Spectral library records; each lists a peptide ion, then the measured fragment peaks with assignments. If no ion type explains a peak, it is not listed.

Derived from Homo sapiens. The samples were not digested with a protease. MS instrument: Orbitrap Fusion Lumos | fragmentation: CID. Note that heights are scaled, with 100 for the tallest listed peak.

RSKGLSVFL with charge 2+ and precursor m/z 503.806
-----
279.170 ... 62 <y2>
355.719 ... 11 <b7-H2O 2+>
372.234 ... 19 <b3>
429.253 ... 37 <b4>
438.258 ... 19 <b8 2+>
447.263 ... 21 <y4-H2O>
542.341 ... 27 <b5>
611.364 ... 12 <b6-H2O>
629.374 ... 11 <b6>
700.448 ... 12 <a7>
728.441 ... 100 <b7>
-----
Chance of being right: 99%

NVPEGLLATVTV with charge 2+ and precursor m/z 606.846
-----
186.124 ... 12 <a2>
201.123 ... 9 <y2-H2O>
214.118 ... 13 <b2>
219.134 ... 55 <y2>
318.202 ... 21 <y3>
373.208 ... 7 <int. ATVT>
385.244 ... 34 <int. LATV>
401.239 ... 10 <y4-H2O>
419.249 ... 72 <y4>
440.213 ... 7 <b4>
480.210 ... 14 <b5-NH3>
490.287 ... 83 <y5>
582.326 ... 18 <a6>
585.360 ... 36 <y6-H2O>
610.319 ... 14 <b6>
723.403 ... 100 <b7>
773.476 ... 17 <y8>
777.415 ... 8 <b8-NH3>
794.440 ... 97 <b8>
895.488 ... 53 <b9>
976.546 ... 37 <b10-H2O>
981.560 ... 21 <y10-H2O>
994.556 ... 91 <b10>
999.572 ... 58 <y10>
1095.607 ... 14 <b11>
-----
Chance of being right: 99%

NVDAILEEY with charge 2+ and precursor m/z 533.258
-----
182.081 ... 8 <y1>
214.118 ... 1 <b2>
293.112 ... 15 <y2-H2O>
311.123 ... 10 <y2>
400.182 ... 7 <b4>
422.155 ... 8 <y3-H2O>
440.165 ... 17 <y3>
496.239 ... 2 <b5-NH3>
513.266 ... 93 <b5>
553.249 ... 100 <y4>
609.324 ... 3 <b6-NH3>
626.351 ... 29 <b6>
666.334 ... 5 <y5>
737.375 ... 2 <y6>
738.366 ... 5 <b7-NH3>
755.394 ... 23 <b7>
852.402 ... 2 <y7>
867.408 ... 2 <b8-NH3>
884.434 ... 36 <b8>
-----
Chance of being right: 99%